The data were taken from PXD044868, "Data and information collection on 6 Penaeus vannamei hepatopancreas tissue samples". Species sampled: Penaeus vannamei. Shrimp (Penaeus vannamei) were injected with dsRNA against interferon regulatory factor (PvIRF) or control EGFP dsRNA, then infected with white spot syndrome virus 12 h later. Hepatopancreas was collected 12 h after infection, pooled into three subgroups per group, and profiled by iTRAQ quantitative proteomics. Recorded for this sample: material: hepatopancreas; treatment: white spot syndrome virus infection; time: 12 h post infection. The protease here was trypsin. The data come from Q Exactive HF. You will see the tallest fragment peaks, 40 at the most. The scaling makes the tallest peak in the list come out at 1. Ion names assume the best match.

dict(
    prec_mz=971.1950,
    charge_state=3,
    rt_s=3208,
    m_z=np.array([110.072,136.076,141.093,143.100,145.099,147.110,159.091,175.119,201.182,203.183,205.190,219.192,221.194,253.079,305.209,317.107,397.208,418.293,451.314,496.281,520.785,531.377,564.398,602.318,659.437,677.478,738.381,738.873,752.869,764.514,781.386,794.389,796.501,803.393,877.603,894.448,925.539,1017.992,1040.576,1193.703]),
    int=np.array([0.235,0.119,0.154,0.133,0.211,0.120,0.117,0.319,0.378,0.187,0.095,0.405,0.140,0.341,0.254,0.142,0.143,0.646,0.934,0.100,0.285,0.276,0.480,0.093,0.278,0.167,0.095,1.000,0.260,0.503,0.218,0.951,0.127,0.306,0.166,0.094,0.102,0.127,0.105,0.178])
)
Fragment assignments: y1 (451.31), y2 (564.40), y3 (677.48), y4 (764.51), y5 (877.60), y8 (1193.70), b1 (418.29), b2 (531.38), b3 (659.44), b4 (796.50), b5 (925.54), b6 (1040.58), b6 2+ (520.79), b7 2+ (602.32), b10 2+ (752.87), b11 2+ (803.39), b15 2+ (1017.99), b11-H2O 2+ (794.39), b13-H2O 2+ (894.45), int. SND (317.11), imm H (110.07), imm Y (136.08), whole tag (305.21)
Shortlist:
- (+304.21)-IIQHEDYN(-17.03)GFTISNDISLLK(+304.21) - 0.35
- (+304.21)-IIQHEDYN(-17.03)GFTLSNDISLLK(+304.21) - 0.35
Measured neutral mass: 2910.563 Da